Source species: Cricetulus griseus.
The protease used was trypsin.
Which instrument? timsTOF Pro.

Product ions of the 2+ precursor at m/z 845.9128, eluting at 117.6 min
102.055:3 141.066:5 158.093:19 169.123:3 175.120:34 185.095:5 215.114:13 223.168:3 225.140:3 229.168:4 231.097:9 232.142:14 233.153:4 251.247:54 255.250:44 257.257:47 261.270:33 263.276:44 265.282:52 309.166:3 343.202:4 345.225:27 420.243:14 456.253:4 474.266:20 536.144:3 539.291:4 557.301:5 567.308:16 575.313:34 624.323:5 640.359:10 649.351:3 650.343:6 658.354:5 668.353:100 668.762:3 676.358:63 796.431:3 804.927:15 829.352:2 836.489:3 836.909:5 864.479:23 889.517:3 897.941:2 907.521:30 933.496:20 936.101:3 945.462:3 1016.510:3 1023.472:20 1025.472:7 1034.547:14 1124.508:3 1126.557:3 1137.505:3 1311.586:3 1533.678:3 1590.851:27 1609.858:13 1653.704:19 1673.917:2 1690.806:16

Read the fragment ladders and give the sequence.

From precursor m/z 845.9128 and charge 2+, the neutral mass comes to 1689.811 Da.

y series, C-terminal end first, starting from the mass of water plus a proton (19.018):
y1 175.120: +156.102 = R
y2 232.142: +57.022 = G
y3 345.225: +113.083 = L/I
y4 474.266: +129.041 = E
y5 575.313: +101.047 = T
y6 676.358: +101.045 = T
y? 1023.472: +347.114 = a gap that this step does not resolve
y? 1124.508: +101.036 = T
Spacing between the final y ion and MH+: 566.31 = a gap that could be D + F, after taking off the terminal +304.21

b series from the N-terminal end, starting value H+ (1.007):
b1 420.243: +419.236 = D with the terminal +304.21
b2 567.308: +147.065 = F
b3 668.353: +101.045 = T
b5 864.479: +196.126 = a gap that could be P + V

Given the precursor mass, the b ion at 864.479 and the y ion at 676.358 break bonds that are 150.99 apart: C(+47.98)

Together the steps give [TMTpro]-DFT[gap 196.126]C[Trioxidation]TTELGR, with each open stretch written as its mass. Read L as L or I.

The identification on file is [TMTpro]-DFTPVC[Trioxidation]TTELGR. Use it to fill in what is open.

- PV: calculated 196.121, observed 196.126
The peptide's calculated mass is 1689.820 Da.

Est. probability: 90%
Peak assignments: y1 (175.120) | y2 (232.142) | y3 (345.225) | y4 (474.266) | y5 (575.313) | y6 (676.358) | y9 (1023.472) | y10 (1124.508) | b1 (420.243) | b2 (567.308) | b3 (668.353) | b5 (864.479) | y1-NH3 (158.093) | y2-NH3 (215.114) | y4-H2O (456.253) | y5-H2O (557.301) | y6-H2O (658.354) | b3-H2O (650.343) | a3 (640.359) | parent-H2O^2+ (836.909) | int. TE (231.097) | immonium E (102.055)